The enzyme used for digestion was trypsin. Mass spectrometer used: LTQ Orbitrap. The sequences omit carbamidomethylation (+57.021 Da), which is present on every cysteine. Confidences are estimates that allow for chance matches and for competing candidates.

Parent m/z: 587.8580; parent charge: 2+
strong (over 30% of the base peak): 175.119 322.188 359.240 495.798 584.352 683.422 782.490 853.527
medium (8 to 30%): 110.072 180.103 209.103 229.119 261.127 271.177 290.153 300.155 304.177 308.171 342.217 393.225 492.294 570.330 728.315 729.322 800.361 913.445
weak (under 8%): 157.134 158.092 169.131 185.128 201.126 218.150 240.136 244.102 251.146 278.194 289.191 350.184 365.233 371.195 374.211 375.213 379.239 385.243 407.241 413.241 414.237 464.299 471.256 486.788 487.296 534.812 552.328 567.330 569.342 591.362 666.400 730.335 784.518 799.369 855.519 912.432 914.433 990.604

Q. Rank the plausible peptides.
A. ALHAVVPAALGR (confidence 99%)

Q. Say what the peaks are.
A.
175.119: y1
487.296: y5
584.352: y6
683.422: y7
342.217: y7²⁺
782.490: y8
853.527: y9
495.798: y10²⁺
185.128: b2
322.188: b3
393.225: b4
492.294: b5
591.362: b6
158.092: y1-NH3
567.330: y6-NH3
666.400: y7-NH3
304.177: b3-H2O
375.213: b4-H2O
157.134: a2
365.233: a4
464.299: a5
209.103: int. HA
240.136: int. PAA
308.171: int. HAV
407.241: int. HAVV
110.072: imm(H)

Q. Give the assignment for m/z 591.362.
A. Identity of m/z 591.362: b6 - the first 6 residues (ALHAVV), charge 1+.

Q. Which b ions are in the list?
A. b2, b3, b4, b5 and b6.

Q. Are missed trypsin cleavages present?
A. It has none.